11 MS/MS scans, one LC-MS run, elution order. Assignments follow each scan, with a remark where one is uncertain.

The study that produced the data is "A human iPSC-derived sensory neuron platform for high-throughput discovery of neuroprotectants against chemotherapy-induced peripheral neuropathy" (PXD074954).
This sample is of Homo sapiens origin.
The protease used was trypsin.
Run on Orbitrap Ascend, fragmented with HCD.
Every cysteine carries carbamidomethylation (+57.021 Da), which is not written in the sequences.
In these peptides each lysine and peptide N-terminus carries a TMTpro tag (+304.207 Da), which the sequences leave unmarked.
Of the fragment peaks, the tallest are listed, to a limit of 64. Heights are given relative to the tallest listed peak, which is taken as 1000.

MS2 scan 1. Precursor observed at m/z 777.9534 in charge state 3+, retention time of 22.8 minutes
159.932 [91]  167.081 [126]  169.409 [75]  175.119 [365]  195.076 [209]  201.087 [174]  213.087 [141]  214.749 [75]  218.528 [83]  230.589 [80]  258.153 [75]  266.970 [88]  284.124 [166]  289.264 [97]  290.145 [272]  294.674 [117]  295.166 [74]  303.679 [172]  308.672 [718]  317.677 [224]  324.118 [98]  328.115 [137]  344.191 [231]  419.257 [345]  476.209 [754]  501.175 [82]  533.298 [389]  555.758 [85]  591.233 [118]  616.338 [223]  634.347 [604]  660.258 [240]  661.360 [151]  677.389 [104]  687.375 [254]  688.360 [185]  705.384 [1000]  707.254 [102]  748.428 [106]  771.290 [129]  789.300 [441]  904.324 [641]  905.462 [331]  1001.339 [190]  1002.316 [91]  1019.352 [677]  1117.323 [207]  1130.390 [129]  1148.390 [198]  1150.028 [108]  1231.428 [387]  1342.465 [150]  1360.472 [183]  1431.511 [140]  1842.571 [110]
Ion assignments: 175.119 -> y1+ +R, 290.145 -> y2+ +D, 476.209 -> y4+ +GE, 591.233 -> y5+ +D, 1117.323 -> y9+, 419.257 -> b1+ +N, 533.298 -> b2+ +N, 634.347 -> b3+ +T, 705.384 -> b4+ +A, 905.462 -> b6+ +AE, 660.258 -> y6-H3PO4+, 789.300 -> y7-H3PO4+, 904.324 -> y8-H3PO4+, 1019.352 -> y9-H3PO4+, 1148.390 -> y10-H3PO4+, 616.338 -> b3-H2O+, 687.375 -> b4-H2O+, 688.360 -> b4-NH3+, 677.389 -> a4+, 201.087 -> internal AE
Best match: NNTAAET[+79.9663]EDDES[+79.9663]DGEDR (99%)
Calculated monoisotopic mass: 2330.8386 Da
Share of listed intensity explained: 59%
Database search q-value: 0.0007
Protein: Nipped-B-like protein (NIPBL, Q6KC79)
Observed mass: 2330.838 Da

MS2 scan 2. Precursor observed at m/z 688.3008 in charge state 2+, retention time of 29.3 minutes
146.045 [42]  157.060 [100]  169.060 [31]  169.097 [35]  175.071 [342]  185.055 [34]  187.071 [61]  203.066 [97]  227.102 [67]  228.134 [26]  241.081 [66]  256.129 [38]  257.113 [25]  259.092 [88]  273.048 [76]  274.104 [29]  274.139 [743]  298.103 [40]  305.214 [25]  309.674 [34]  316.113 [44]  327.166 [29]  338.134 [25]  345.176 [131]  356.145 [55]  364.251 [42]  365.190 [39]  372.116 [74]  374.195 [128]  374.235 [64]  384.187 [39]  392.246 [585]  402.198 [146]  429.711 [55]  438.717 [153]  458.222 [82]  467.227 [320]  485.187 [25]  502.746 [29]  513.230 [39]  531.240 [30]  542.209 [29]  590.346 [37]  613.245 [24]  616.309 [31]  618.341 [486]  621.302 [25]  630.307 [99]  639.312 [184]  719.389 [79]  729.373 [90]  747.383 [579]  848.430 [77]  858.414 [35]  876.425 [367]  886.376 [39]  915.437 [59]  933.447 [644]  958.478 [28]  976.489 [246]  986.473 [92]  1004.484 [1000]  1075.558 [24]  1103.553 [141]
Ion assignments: 273.048 -> y2+ +S[+79.9663]S, 372.116 -> y3+ +V, 392.246 -> b1+ +S, 618.341 -> b3+ +PE, 747.383 -> b4+ +E, 876.425 -> b5+ +E, 933.447 -> b6+ +G, 1004.484 -> b7+ +A, 1103.553 -> b8+ +V, 175.071 -> y2-H3PO4+, 274.139 -> y3-H3PO4+, 345.176 -> y4-H3PO4+, 402.198 -> y5-H3PO4+, 531.240 -> y6-H3PO4+, 886.376 -> y9-H3PO4+, 729.373 -> b4-H2O+, 858.414 -> b5-H2O+, 915.437 -> b6-H2O+, 986.473 -> b7-H2O+, 364.251 -> a1+, 590.346 -> a3+, 719.389 -> a4+, 848.430 -> a5+, 976.489 -> a7+, 1075.558 -> a8+, 639.312 -> prec-H3PO4++, 169.060 -> internal EG-H2O, 187.071 -> internal EG, 227.102 -> internal PE, 228.134 -> internal GAV, 241.081 -> internal EE-H2O, 259.092 -> internal EE, 298.103 -> internal EEG-H2O, 316.113 -> internal EEG, 338.134 -> internal PEE-H2O, 356.145 -> internal PEE, 485.187 -> internal PEEE, 542.209 -> internal PEEEG, 613.245 -> internal PEEEGA, 305.214 -> intact tag
Best match: SPEEEGAVS[+79.9663]S (50%); else SPEEEGAVSS[+79.9663] (45%)
Positional isomers that this scan does not fully resolve.
Protein: Serine/arginine-rich splicing factor 2 (SRSF2, Q01130)
Observed mass: 1374.587 Da

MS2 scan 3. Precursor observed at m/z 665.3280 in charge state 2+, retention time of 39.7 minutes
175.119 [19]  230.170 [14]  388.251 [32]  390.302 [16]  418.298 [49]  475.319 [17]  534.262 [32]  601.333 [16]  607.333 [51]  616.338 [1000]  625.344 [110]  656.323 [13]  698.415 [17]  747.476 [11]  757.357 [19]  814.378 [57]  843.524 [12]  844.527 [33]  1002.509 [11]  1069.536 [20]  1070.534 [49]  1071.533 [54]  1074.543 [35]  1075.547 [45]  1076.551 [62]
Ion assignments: 175.119 -> y1+ +R, 534.262 -> y6+, 418.298 -> b1+ +L, 475.319 -> b2+ +G, 757.357 -> y9-H3PO4+, 814.378 -> y10-H3PO4+, 698.415 -> b5-H3PO4+, 390.302 -> a1+, 616.338 -> prec-H3PO4++, 656.323 -> prec-H2O++
Best match: LGPGS[+79.9663]SGGSAR (85%)
Calculated monoisotopic mass: 1328.6410 Da
Share of listed intensity explained: 69%
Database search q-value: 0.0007
Protein: Transmembrane protein 11, mitochondrial (TMEM11, P17152)
Observed mass: 1328.641 Da

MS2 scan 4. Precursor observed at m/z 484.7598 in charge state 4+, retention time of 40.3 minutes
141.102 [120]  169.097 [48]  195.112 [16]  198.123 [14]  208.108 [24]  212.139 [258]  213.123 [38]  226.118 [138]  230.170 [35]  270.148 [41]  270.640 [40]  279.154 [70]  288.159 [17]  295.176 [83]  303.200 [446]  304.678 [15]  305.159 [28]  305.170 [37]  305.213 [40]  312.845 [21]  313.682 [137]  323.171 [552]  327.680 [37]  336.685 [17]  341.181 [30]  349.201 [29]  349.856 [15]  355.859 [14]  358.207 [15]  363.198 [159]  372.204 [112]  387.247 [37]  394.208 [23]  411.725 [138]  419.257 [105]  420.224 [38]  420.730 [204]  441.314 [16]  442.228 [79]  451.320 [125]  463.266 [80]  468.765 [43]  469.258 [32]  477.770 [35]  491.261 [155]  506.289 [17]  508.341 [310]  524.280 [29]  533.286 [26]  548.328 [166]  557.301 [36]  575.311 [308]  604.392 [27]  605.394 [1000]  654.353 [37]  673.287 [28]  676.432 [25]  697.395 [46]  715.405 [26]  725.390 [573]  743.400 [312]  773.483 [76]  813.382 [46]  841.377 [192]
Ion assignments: 451.320 -> y1+ +K, 508.341 -> y2+ +G, 605.394 -> y3+ +P, 303.200 -> y3++, 676.432 -> y4+ +A, 773.483 -> y5+ +P, 387.247 -> y5++, 548.328 -> y8++ +PPQ, 419.257 -> b1+ +N, 506.289 -> b2+ +S, 673.287 -> b3+ +S[+79.9663], 841.377 -> b5+ +PA, 575.311 -> b3-H3PO4+, 743.400 -> b5-H3PO4+, 813.382 -> a5+, 141.102 -> internal PA-CO, 169.097 -> internal PA, 195.112 -> internal PP, 198.123 -> internal PQ-CO, 226.118 -> internal PQ, 323.171 -> internal PPQ, 394.208 -> internal APPQ, 420.224 -> internal PPQP, 491.261 -> internal PAPPQ, 305.213 -> intact tag
Best match: NSS[+79.9663]PAPPQPAPGK (95%)
Calculated monoisotopic mass: 1935.0112 Da
Share of listed intensity explained: 62%
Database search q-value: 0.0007
Protein: Cyclin-dependent kinase 12 (CDK12, Q9NYV4)
Observed mass: 1935.010 Da

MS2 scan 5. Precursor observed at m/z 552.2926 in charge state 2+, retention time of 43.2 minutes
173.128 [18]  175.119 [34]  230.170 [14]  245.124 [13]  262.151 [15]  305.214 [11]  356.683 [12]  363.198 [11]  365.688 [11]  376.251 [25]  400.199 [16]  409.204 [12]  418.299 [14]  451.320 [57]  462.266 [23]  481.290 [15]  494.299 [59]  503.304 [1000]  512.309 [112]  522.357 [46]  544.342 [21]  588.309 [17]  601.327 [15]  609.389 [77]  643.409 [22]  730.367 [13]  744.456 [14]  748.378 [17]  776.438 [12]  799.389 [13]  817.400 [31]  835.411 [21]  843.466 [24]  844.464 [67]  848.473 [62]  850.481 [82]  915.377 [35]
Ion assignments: 175.119 -> y1+ +R, 262.151 -> y2+ +S, 363.198 -> y3+ +T, 462.266 -> y4+ +V, 418.299 -> b1+ +I, 245.124 -> y2-NH3+, 588.309 -> y6-H3PO4+, 544.342 -> b3-H3PO4+, 643.409 -> b4-H3PO4+, 744.456 -> b5-H3PO4+, 503.304 -> prec-H3PO4++, 305.214 -> intact tag
Best match: IGS[+79.9663]VTSR (99%)
Calculated monoisotopic mass: 1102.5708 Da
Share of listed intensity explained: 58%
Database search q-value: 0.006
Protein: Plakophilin-4 (PKP4, Q99569)
Observed mass: 1102.571 Da

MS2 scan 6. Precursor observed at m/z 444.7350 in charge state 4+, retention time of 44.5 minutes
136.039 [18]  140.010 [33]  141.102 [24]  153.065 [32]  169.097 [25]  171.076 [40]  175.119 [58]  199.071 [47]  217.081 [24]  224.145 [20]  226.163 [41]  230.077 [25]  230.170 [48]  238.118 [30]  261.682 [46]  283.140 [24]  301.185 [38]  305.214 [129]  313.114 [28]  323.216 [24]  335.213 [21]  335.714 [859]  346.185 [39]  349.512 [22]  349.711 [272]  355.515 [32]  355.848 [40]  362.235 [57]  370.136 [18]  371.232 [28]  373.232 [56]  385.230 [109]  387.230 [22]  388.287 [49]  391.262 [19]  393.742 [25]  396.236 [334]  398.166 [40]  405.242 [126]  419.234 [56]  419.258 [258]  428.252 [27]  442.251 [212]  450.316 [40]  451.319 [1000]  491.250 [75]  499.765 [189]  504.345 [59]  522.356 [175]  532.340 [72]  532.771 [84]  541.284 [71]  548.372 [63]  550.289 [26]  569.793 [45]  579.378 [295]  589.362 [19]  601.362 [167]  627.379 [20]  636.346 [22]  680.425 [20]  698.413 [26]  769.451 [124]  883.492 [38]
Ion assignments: 451.319 -> y1+ +K, 226.163 -> y1++, 522.356 -> y2+ +A, 261.682 -> y2++, 579.378 -> y3+ +G, 680.425 -> y4+ +T, 362.235 -> b1+ +G, 419.258 -> b2+ +G, 532.340 -> b3+ +L, 601.362 -> b4-H3PO4+, 698.413 -> b5-H3PO4+, 769.451 -> b6-H3PO4+, 883.492 -> b7-H3PO4+, 391.262 -> a2+, 504.345 -> a3+, 283.140 -> internal PAN, 398.166 -> internal PAND, 305.214 -> intact tag
Best match: GGLS[+79.9663]PANDTGAK (99%)
Calculated monoisotopic mass: 1774.9112 Da
Share of listed intensity explained: 42%
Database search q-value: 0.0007
Protein: Glycylpeptide N-tetradecanoyltransferase 1 (NMT1, P30419)
Observed mass: 1774.911 Da

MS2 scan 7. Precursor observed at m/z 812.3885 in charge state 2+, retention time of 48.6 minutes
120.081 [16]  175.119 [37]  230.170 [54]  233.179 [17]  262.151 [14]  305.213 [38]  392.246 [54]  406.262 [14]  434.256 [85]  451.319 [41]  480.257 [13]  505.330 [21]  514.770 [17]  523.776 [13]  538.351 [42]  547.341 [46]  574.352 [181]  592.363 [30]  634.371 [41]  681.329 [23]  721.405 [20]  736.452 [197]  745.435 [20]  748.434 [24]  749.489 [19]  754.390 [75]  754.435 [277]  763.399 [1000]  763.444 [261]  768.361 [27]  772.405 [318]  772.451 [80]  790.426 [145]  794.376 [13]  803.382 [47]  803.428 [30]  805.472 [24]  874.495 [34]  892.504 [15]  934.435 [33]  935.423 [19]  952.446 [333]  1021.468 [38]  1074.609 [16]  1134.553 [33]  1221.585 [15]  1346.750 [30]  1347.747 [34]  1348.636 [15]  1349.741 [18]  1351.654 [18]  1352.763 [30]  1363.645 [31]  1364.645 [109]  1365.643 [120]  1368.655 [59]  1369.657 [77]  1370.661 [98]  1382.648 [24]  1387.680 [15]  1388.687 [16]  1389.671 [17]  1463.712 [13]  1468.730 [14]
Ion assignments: 175.119 -> y1+ +R, 262.151 -> y2+ +S, 480.257 -> y4+ +AF, 681.329 -> y6+ +NS, 768.361 -> y7+ +S, 952.446 -> y9+ +PS, 392.246 -> b1+ +S, 505.330 -> b2+ +L, 934.435 -> y9-H2O+, 935.423 -> y9-NH3+, 1021.468 -> y10-H3PO4+, 1134.553 -> y11-H3PO4+, 574.352 -> b3-H3PO4+, 763.399 -> prec-H3PO4++, 803.382 -> prec-H2O++, 120.081 -> imm. F, 305.213 -> intact tag
Best match: SLS[+79.9663]PSSNSAFSR (99%)
Calculated monoisotopic mass: 1622.7626 Da
Share of listed intensity explained: 41%
Protein: Junctional cadherin 5-associated protein (JCAD, Q9P266)
Observed mass: 1622.762 Da

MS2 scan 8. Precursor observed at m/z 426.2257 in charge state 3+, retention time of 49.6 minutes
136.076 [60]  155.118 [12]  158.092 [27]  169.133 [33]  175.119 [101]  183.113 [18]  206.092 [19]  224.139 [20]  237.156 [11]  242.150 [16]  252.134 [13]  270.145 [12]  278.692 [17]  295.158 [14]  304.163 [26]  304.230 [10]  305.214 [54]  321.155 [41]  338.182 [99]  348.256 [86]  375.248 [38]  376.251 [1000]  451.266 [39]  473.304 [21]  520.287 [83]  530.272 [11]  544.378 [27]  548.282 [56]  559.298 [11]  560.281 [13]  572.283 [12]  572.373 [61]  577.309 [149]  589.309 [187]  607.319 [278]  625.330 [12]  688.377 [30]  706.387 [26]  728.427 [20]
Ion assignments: 175.119 -> y1+ +R, 338.182 -> y2+ +Y, 451.266 -> y3+ +L, 376.251 -> b1+ +A, 473.304 -> b2+ +P, 572.373 -> b3+ +V, 158.092 -> y1-NH3+, 321.155 -> y2-NH3+, 520.287 -> y4-H3PO4+, 607.319 -> y5-H3PO4+, 304.163 -> y5-H3PO4++, 706.387 -> y6-H3PO4+, 728.427 -> b5-H3PO4+, 348.256 -> a1+, 544.378 -> a3+, 136.076 -> imm. Y, 305.214 -> intact tag
Best match: APVSS[+79.9663]LYR (85%); else APVS[+79.9663]SLYR (15%)
Positional isomers that this scan does not fully resolve.
Calculated monoisotopic mass: 1275.6549 Da
Share of listed intensity explained: 74%
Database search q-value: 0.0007
Protein: Protocadherin gamma-C3 (PCDHGC3, Q9UN70)
Observed mass: 1275.655 Da

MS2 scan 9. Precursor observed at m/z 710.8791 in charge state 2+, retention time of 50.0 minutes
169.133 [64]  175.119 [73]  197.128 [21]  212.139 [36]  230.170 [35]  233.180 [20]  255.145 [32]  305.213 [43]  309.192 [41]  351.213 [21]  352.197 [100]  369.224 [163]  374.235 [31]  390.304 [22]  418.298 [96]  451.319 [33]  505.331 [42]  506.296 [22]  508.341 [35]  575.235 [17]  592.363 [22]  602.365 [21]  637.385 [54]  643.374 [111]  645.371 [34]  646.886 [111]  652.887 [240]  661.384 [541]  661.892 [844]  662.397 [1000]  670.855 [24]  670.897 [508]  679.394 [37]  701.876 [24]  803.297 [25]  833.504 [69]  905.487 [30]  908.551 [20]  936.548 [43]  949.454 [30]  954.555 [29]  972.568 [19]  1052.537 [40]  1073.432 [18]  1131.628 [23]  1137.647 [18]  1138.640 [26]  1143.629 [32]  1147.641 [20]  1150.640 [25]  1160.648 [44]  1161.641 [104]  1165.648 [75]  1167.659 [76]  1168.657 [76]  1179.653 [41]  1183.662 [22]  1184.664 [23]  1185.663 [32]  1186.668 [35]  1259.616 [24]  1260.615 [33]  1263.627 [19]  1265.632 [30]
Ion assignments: 175.119 -> y1+ +R, 369.224 -> y3+ +PP, 662.397 -> y6+ +PPV, 418.298 -> b1+ +L, 505.331 -> b2+ +S, 592.363 -> b3+ +S, 1052.537 -> b7+, 255.145 -> y2-NH3+, 351.213 -> y3-H2O+, 352.197 -> y3-NH3+, 645.371 -> y6-NH3+, 905.487 -> y9-H3PO4+, 661.384 -> b4-H3PO4+, 954.555 -> b7-H3PO4+, 390.304 -> a1+, 661.892 -> prec-H3PO4++, 701.876 -> prec-H2O++, 169.133 -> internal PV-CO, 197.128 -> internal PV, 305.213 -> intact tag
Best match: LSSS[+79.9663]PPVPPR (98%)
Calculated monoisotopic mass: 1419.7448 Da
Share of listed intensity explained: 58%
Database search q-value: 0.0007
Protein: GRB2-associated and regulator of MAPK protein 2 (GAREM2, Q75VX8)
Observed mass: 1419.744 Da

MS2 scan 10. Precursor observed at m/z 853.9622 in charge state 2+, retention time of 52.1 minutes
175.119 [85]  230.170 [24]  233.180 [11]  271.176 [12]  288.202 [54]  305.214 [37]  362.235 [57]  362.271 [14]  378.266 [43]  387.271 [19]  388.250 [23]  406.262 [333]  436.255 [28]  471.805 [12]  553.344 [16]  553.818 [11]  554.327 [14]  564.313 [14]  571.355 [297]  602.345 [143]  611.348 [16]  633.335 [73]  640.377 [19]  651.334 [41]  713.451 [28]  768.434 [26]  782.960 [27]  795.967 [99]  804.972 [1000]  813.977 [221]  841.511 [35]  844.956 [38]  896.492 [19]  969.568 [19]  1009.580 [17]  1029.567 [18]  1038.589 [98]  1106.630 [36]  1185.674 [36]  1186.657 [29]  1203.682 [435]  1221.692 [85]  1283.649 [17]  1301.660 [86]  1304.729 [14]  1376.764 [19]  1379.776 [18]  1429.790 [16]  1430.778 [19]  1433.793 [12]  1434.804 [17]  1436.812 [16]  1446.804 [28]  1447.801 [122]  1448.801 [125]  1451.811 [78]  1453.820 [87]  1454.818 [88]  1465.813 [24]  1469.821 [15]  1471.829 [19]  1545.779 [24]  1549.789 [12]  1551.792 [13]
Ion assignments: 175.119 -> y1+ +R, 288.202 -> y2+ +I, 387.271 -> y3+ +V, 571.355 -> y5+ +PS, 1301.660 -> y11+, 651.334 -> y11++, 406.262 -> b1+ +T, 713.451 -> b4+ +PPL, 841.511 -> b5+ +Q, 969.568 -> b6+ +Q, 271.176 -> y2-NH3+, 553.344 -> y5-H2O+, 554.327 -> y5-NH3+, 640.377 -> y6-H3PO4+, 768.434 -> y7-H3PO4+, 896.492 -> y8-H3PO4+, 1009.580 -> y9-H3PO4+, 1106.630 -> y10-H3PO4+, 553.818 -> y10-H3PO4++, 1203.682 -> y11-H3PO4+, 1283.649 -> y11-H2O+, 602.345 -> y11-H3PO4++, 1038.589 -> b7-H3PO4+, 378.266 -> a1+, 804.972 -> prec-H3PO4++, 844.956 -> prec-H2O++, 436.255 -> internal PPLQ, 564.313 -> internal PPLQQ, 305.214 -> intact tag
Best match: TPPLQQS[+79.9663]PSVIR (99%)
Calculated monoisotopic mass: 1705.9089 Da
Share of listed intensity explained: 67%
Protein: DENN domain-containing protein 5A (DENND5A, Q6IQ26)
Observed mass: 1705.910 Da

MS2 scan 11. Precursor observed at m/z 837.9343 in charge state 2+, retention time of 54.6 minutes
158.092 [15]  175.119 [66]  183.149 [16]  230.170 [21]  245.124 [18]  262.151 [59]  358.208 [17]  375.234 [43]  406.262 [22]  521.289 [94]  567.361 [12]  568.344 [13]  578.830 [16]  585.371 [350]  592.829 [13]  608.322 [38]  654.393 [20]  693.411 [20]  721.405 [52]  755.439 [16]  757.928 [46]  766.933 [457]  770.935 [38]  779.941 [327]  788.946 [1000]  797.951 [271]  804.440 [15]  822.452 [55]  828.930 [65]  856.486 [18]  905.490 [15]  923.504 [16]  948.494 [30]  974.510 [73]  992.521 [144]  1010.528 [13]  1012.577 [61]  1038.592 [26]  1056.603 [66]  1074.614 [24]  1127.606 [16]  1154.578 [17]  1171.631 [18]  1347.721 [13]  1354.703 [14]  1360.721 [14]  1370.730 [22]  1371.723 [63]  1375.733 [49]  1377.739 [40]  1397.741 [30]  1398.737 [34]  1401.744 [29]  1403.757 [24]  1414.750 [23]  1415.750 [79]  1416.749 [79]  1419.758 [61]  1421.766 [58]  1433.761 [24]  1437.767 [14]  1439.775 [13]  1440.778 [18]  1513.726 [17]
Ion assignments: 175.119 -> y1+ +R, 262.151 -> y2+ +S, 375.234 -> y3+ +L, 585.371 -> y5+ +PI, 1154.578 -> y10+, 406.262 -> b1+ +T, 521.289 -> b2+ +D, 608.322 -> b3+ +S, 721.405 -> b4+ +L, 822.452 -> b5+ +T, 923.504 -> b6+ +T, 158.092 -> y1-NH3+, 245.124 -> y2-NH3+, 358.208 -> y3-NH3+, 567.361 -> y5-H2O+, 568.344 -> y5-NH3+, 654.393 -> y6-H3PO4+, 755.439 -> y7-H3PO4+, 856.486 -> y8-H3PO4+, 1056.603 -> y10-H3PO4+, 1171.631 -> y11-H3PO4+, 804.440 -> b5-H2O+, 905.490 -> b6-H2O+, 992.521 -> b7-H3PO4+, 693.411 -> a4+, 788.946 -> prec-H3PO4++, 828.930 -> prec-H2O++
Best match: TDSLTTS[+79.9663]PILSR (99%)
Calculated monoisotopic mass: 1673.8562 Da
Share of listed intensity explained: 51%
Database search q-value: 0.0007
Protein: Protein inturned (INTU, Q9ULD6)
Observed mass: 1673.854 Da